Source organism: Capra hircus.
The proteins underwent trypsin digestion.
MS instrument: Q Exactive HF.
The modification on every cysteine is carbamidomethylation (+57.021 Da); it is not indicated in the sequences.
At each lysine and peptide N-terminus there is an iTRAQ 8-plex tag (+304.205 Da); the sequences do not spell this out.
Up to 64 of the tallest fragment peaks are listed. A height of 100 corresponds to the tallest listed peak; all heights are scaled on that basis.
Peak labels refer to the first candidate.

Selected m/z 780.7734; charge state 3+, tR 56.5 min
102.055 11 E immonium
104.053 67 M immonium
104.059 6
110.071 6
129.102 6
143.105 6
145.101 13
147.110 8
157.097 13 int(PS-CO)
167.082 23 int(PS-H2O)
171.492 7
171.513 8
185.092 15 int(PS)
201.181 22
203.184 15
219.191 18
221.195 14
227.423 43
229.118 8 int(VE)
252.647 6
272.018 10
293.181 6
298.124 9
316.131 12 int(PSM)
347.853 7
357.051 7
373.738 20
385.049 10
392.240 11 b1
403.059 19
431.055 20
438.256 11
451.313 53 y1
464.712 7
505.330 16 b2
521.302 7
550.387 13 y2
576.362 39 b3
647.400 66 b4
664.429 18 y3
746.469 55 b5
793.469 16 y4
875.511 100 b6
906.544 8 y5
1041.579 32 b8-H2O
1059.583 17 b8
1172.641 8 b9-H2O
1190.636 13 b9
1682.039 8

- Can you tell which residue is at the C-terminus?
  Lysine (K).

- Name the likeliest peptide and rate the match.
  SLAAVEPSMMLLENVK, probability 99%